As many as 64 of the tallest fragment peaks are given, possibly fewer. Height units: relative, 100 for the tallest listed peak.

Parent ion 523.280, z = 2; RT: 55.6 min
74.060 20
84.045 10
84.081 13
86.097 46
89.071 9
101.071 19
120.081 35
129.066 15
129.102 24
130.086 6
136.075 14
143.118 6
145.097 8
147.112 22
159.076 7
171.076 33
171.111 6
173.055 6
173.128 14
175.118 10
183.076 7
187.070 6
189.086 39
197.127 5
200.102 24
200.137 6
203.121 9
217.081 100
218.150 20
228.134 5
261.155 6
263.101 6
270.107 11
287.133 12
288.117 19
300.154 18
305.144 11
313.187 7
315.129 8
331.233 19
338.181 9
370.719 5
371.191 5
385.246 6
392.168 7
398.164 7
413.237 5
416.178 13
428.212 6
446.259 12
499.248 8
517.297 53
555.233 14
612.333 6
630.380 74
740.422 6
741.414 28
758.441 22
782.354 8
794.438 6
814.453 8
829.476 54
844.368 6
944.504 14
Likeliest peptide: TDAQIADIAK, probability 0.99
Elemental formula: C44H76N12O17
Explained intensity: 72%
Bonds covered: 9 of 9
Protein: Transketolase (tkt, A0A9E4N6I2)
Order not shown by the fragments: none
Assignments:
74.060 20 a1+
84.045 10 Q-NH3 immonium
84.081 13 K-NH3 immonium
86.097 46 L/I immonium
89.071 9 ?
101.071 19 Q immonium
120.081 35 ?
129.066 15 ?
129.102 24 y1-H2O+
130.086 6 y1-NH3+
136.075 14 ?
143.118 6 ?
145.097 8 ?
147.112 22 y1+
159.076 7 int DA-CO
171.076 33 ?
171.111 6 ?
173.055 6 ?
173.128 14 ?
175.118 10 ?
183.076 7 ?
187.070 6 int DA
189.086 39 a2+
197.127 5 ?
200.102 24 int AQ
200.137 6 y2-H2O+
203.121 9 ?
217.081 100 b2+
218.150 20 y2+
228.134 5 ?
261.155 6 ?
263.101 6 ?
270.107 11 b3-H2O+
287.133 12 ?
288.117 19 b3+
300.154 18 int IAD
305.144 11 ?
313.187 7 int AQI
315.129 8 int DAQ
331.233 19 y3+
338.181 9 ?
370.719 5 y7-H2O++
371.191 5 int ADIA
385.246 6 ?
392.168 7 ?
398.164 7 b4-H2O+
413.237 5 int IADI
416.178 13 b4+
428.212 6 int DAQI
446.259 12 y4+
499.248 8 ?
517.297 53 y5+
555.233 14 ?
612.333 6 ?
630.380 74 y6+
740.422 6 y7-H2O+
741.414 28 y7-NH3+
758.441 22 y7+
782.354 8 ?
794.438 6 ?
814.453 8 ?
829.476 54 y8+
844.368 6 ?
944.504 14 y9+

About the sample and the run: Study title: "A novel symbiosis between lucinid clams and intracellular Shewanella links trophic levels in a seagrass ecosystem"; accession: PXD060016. Digestion protease: trypsin. Which instrument and fragmentation? Q Exactive HF and HCD.